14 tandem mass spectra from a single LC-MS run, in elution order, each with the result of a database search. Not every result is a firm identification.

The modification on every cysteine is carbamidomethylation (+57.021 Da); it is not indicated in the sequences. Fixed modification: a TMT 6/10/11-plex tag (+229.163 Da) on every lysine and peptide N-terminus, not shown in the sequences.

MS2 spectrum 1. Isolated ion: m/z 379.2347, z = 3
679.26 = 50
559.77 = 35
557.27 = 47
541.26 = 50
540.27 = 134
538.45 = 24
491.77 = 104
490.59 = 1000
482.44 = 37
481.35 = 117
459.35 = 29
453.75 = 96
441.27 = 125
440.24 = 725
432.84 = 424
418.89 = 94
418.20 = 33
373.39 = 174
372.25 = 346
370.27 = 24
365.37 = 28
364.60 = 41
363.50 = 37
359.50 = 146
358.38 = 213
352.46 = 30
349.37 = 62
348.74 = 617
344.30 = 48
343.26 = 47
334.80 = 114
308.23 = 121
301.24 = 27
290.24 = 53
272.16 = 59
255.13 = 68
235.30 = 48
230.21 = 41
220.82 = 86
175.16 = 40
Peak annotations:
- 175.16: y1+
- 220.82: y4++
- 255.13: y2-NH3+
- 272.16: y2+
- 301.24: b1+
- 343.26: y3+
- 344.30: a2+
- 348.74: b5++
- 372.25: b2+
- 418.20: y8++
- 432.84: b7++
- 440.24: y4+
- 481.35: b8++
- 540.27: b4+
- 541.26: b4+ M+1
ID: AAPARPAPR, almost certain

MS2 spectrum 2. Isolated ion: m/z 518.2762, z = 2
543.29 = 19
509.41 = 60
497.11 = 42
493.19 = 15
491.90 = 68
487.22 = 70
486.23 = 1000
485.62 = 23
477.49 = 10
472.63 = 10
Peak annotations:
- 509.41: parent-H2O++
ID: ALEM[Oxidation]NGR, about even

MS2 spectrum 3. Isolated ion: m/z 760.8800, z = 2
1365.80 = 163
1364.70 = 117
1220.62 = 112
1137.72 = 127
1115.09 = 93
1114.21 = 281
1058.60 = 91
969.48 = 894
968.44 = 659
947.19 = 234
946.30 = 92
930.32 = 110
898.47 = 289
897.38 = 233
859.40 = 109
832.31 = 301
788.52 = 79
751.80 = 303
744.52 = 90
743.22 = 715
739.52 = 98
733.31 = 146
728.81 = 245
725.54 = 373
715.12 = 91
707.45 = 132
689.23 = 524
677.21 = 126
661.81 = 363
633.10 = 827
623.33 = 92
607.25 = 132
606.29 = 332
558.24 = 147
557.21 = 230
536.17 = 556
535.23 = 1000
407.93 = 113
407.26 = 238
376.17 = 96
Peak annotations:
- 689.23: b4+
- 733.31: y7+
- 751.80: parent-H2O++
- 788.52: b5+
- 832.31: y8+
- 859.40: b6+
- 930.32: b7+
- 947.19: y9+
- 1058.60: b8+
- 1220.62: y11+
ID: ACLDVAAQAGCR, almost certain

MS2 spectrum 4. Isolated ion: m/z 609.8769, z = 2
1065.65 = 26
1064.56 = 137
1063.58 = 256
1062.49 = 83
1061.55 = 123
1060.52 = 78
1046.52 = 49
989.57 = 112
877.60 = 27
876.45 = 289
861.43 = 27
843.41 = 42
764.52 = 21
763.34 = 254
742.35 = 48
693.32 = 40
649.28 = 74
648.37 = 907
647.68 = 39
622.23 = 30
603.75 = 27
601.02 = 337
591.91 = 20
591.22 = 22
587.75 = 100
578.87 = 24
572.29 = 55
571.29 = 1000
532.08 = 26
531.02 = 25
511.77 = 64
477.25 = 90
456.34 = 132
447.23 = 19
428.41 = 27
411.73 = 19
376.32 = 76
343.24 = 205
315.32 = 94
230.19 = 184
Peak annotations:
- 315.32: a1+
- 343.24: b1+
- 376.32: y1+
- 428.41: a2+
- 456.34: b2+
- 477.25: y2+
- 571.29: b3+
- 572.29: b3+ M+1
- 591.22: y3+
- 601.02: parent-H2O++
- 648.37: y4+
- 649.28: y4+ M+1
- 742.35: b5+
- 763.34: y5+
- 764.52: y5+ M+1
- 843.41: b6+
- 876.45: y6+
- 877.60: y6+ M+1
ID: LLDGNTK, almost certain

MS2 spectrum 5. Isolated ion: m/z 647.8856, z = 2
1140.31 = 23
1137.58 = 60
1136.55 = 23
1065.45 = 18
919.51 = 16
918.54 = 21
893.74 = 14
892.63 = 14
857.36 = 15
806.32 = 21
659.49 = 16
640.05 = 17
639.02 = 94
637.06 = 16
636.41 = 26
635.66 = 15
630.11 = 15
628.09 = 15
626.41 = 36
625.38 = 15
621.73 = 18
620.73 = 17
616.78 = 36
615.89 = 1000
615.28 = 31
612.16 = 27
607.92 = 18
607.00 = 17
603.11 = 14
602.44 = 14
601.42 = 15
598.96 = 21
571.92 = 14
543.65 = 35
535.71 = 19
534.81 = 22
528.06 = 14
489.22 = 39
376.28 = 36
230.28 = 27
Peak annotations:
- 376.28: y1+
- 489.22: y2+
- 636.41: b3+
- 639.02: parent-H2O++
- 806.32: b5+
- 918.54: y6+
ID: M[Oxidation]QMGILK, highly likely

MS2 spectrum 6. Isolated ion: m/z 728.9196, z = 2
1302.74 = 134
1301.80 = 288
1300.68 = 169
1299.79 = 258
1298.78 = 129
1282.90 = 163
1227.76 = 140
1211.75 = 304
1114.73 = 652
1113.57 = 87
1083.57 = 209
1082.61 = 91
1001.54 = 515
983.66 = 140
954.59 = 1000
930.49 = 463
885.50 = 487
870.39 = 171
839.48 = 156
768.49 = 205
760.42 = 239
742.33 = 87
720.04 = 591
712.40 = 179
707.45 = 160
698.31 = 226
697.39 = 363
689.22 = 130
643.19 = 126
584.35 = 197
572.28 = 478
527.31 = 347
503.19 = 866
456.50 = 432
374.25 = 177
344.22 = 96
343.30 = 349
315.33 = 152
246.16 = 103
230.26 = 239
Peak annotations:
- 246.16: y2+
- 315.33: a1+
- 343.30: b1+
- 374.25: y3+
- 456.50: b2+
- 503.19: y4+
- 527.31: b3+
- 584.35: b4+
- 689.22: y6+
- 697.39: b5+
- 720.04: parent-H2O++
- 742.33: y7-H2O+
- 760.42: y7+
- 768.49: b6+
- 839.48: b7+
- 930.49: y9+
- 954.59: b8+
- 983.66: y10-H2O+
- 1001.54: y10+
- 1083.57: b9+
- 1114.73: y11+
- 1211.75: b10+
- 1282.90: b11+
ID: LLAGLAADEQAR, almost certain

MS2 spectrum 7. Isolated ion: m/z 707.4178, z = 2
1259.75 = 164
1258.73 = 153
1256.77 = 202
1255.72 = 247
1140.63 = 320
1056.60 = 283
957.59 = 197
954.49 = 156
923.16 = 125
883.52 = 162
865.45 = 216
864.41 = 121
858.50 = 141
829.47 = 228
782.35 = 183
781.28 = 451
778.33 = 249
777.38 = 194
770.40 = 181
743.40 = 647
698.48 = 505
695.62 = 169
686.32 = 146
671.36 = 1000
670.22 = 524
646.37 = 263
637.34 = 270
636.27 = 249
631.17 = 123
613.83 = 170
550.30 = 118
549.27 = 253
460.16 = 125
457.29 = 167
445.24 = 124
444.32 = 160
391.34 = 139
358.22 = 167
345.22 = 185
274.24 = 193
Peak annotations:
- 274.24: y2+
- 358.22: b1+
- 457.29: b2+
- 671.36: b4+
- 698.48: parent-H2O++
- 743.40: y7+
- 770.40: b5+
- 858.50: y8+
- 865.45: b6-H2O+
- 883.52: b6+
- 957.59: y9+
- 1056.60: y10+
- 1140.63: b9+
ID: QVVDVLGAEVR, almost certain

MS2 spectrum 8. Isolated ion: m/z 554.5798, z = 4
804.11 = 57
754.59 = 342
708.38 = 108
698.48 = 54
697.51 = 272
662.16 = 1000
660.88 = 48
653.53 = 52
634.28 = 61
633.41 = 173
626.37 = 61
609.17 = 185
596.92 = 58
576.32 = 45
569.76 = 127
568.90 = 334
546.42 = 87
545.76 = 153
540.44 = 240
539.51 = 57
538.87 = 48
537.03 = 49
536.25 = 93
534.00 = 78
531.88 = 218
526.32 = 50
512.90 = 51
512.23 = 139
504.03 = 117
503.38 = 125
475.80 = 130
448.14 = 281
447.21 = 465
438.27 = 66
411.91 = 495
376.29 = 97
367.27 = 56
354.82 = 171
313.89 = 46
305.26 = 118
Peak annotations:
- 305.26: b3++
- 313.89: y3++
- 354.82: b4++
- 367.27: b1+
- 376.29: y1+
- 411.91: b5++
- 447.21: b6++
- 475.80: b7++
- 512.23: y7++
- 540.44: b8++
- 568.90: y8++
- 596.92: b9++
- 626.37: y3+
- 633.41: y9++
- 660.88: b10++
- 662.16: y10++
- 697.51: y11++
- 708.38: b4+
- 754.59: y12++
- 804.11: y13++
ID: HLEVNAGELQGLVHIK, almost certain

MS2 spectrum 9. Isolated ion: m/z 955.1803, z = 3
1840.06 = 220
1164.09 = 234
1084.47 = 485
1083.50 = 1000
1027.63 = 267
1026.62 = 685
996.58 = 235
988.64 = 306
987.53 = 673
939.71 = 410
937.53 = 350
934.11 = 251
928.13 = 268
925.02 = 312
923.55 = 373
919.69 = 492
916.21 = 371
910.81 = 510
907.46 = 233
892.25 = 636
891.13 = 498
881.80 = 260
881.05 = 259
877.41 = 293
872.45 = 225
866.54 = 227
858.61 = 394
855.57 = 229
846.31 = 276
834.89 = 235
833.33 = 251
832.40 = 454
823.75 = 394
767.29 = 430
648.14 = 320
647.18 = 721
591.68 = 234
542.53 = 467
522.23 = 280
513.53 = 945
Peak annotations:
- 522.23: b2+
- 591.68: y11++
- 647.18: y4+
- 648.14: y4+ M+1
- 832.40: b15-H2O++
- 846.31: y17-H2O++ or y17-NH3++
- 872.45: y7+
- 891.13: b16++
- 916.21: b6+
- 919.69: b17++
- 987.53: b7+ or b19-H2O++
- 996.58: b19++
- 1026.62: y9+
- 1027.63: y9+ M+1
- 1083.50: y10+
ID: YEPPAEAPAPAASSLVGPGPGAPSSK, highly likely

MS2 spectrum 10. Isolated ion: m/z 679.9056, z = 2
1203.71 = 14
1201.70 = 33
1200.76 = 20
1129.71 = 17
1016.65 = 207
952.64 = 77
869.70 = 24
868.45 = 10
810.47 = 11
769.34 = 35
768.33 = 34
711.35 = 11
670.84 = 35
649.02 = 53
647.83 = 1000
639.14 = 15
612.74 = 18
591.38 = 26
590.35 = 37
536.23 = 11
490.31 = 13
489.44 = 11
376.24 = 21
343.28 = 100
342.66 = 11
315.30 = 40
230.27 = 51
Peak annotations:
- 315.30: a1+
- 343.28: b1+
- 670.84: parent-H2O++
- 711.35: b5+
- 810.47: b6+
- 1016.65: y9+
ID: LPSALVNM[Oxidation]LR, highly likely

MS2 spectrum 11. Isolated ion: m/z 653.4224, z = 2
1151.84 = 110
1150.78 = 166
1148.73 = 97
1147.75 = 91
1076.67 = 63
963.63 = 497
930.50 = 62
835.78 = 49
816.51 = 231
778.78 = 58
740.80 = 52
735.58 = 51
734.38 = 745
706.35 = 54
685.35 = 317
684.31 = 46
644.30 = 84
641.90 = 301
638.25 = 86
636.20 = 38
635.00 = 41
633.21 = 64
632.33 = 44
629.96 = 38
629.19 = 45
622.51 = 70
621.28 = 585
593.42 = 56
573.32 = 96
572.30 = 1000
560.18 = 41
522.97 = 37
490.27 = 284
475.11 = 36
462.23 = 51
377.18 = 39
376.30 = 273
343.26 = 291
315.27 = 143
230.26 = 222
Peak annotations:
- 315.27: a1+
- 343.26: b1+
- 376.30: y1+
- 377.18: y1+ M+1
- 462.23: a2+
- 490.27: b2+
- 572.30: y3+
- 573.32: y3+ M+1
- 593.42: a3+
- 621.28: b3+
- 644.30: parent-H2O++
- 685.35: y4+
- 706.35: a4+
- 734.38: b4+
- 735.58: b4+ M+1
- 816.51: y5+
- 930.50: b6+
- 963.63: y6+
ID: IFMLPVK, almost certain

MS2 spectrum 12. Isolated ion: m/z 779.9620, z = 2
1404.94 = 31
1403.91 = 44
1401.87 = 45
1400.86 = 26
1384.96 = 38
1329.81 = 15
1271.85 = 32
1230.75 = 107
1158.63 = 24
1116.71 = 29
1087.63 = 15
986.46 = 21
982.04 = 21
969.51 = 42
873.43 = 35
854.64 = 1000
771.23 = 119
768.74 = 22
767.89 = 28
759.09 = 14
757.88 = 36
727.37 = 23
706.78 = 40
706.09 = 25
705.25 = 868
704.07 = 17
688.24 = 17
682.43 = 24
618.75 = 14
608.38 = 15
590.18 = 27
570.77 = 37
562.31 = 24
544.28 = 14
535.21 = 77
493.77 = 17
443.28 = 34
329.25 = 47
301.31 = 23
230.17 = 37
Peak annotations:
- 301.31: a1+
- 329.25: b1+
- 443.28: b2+
- 562.31: a3+
- 705.25: b4+
- 706.09: b4+ M+1
- 771.23: parent-H2O++
- 854.64: y8+
- 873.43: b6+
- 986.46: b7+
- 1087.63: b8+
- 1116.71: y10+
- 1158.63: b9+
- 1230.75: y11+
- 1271.85: b10+
- 1384.96: b11+
ID: VNFDPALTALIR, almost certain

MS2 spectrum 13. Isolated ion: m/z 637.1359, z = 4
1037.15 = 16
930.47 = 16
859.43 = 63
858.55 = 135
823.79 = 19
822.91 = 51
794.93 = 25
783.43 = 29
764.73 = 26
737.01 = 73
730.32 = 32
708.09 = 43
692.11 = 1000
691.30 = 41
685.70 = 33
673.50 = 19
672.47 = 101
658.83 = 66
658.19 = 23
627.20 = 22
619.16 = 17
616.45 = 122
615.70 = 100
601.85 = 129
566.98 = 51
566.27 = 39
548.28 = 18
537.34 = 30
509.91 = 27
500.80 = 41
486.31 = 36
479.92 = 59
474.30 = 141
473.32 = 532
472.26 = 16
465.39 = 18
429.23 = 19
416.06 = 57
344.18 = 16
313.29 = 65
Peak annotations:
- 473.32: y2+
- 474.30: y2+ M+1
- 479.92: y5++
- 537.34: y6++
- 566.27: b9++
- 601.85: y7++
- 615.70: b10++
- 672.47: b11++ or b4-H2O+
- 708.09: y9++
- 737.01: b12++
- 764.73: y10++
- 822.91: b14++
- 858.55: b15++
ID: VVDFGLSALVLEDGAKPK, almost certain

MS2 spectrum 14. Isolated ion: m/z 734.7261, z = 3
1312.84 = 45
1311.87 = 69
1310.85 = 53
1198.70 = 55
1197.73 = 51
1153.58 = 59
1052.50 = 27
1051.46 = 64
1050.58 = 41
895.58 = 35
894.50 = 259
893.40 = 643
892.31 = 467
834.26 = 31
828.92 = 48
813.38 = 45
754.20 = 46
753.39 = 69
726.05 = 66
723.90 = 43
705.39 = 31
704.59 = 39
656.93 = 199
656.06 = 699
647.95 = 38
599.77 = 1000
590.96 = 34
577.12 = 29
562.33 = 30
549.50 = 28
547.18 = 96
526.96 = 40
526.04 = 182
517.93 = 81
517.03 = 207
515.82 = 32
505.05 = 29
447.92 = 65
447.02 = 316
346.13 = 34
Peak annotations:
- 346.13: y3-NH3+
- 447.02: y8++
- 517.03: b7-H2O++
- 526.04: b7++
- 547.18: y5+
- 577.12: y10++
- 599.77: b8++
- 656.06: b9++
- 704.59: b10++
- 753.39: b4+
- 892.31: y8+
- 1050.58: b7+
- 1197.73: b8+
- 1310.85: b9+
ID: QFTFPTVFLPFTPSMGR, highly likely

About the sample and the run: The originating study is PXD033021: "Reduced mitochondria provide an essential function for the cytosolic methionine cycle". Taxon: Paratrimastix pyriformis. Sample conditions: material: cells; tmt channels: differential centrifugation subcellular fractions (LOPIT). The enzyme used for digestion was trypsin. Mass spectrometer: Orbitrap Fusion. Fragmentation method: CID. Fragment masses are of low resolution, good to about 0.5 m/z.